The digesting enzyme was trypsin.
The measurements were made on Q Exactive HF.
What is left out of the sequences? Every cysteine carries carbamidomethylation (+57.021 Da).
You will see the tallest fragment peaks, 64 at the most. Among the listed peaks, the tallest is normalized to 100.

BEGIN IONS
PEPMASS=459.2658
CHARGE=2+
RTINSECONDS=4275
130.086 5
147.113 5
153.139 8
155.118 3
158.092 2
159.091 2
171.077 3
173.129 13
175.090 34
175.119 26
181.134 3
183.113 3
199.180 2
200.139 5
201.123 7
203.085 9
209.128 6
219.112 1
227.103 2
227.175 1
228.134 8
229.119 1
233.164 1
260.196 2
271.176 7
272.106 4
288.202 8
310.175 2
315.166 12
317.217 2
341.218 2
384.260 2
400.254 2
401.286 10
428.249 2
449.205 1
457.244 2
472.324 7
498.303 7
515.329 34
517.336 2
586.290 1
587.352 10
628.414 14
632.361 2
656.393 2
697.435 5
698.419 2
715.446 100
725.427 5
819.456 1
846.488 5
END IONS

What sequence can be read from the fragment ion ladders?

Precursor m/z 459.2658 at 2+ works out to 916.517 Da neutral mass.

y ladder (C-terminus first), start = water + proton (19.018):
y1 175.119: +156.101 = R
y2 288.202: +113.083 = L/I
y3 401.286: +113.084 = L/I
y4 515.329: +114.043 = N
y5 628.414: +113.085 = L/I
y6 715.446: +87.032 = S
y7 846.488: +131.042 = M
Beyond the last y ion, up to the whole peptide (MH+): 71.04 = A

The peptide that matches is AMSINLLR, with a calculated mass of 916.516 Da. Note that the steps do not separate L from I.

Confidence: near certain
Assignments:
- y6, 715.45
- y4, 515.33
- a2, 175.09
- y1, 175.12
- y5, 628.41
- int(SI-CO), 173.13
- int(SIN), 315.17
- y3, 401.29
- b2, 203.09
- int(IN), 228.13
- y2, 288.20
- y2-NH3, 271.18
- int(SI), 201.12
- y4-NH3, 498.30
- y7, 846.49
- int(IN-CO), 200.14
- y6-H2O, 697.44
- b3-H2O, 272.11
- int(SI-H2O), 183.11
- int(INL), 341.22
- y3-NH3, 384.26
- int(LL-CO), 199.18
- int(SINL), 428.25
- y1-NH3, 158.09
- y6-NH3, 698.42
- int(LL), 227.18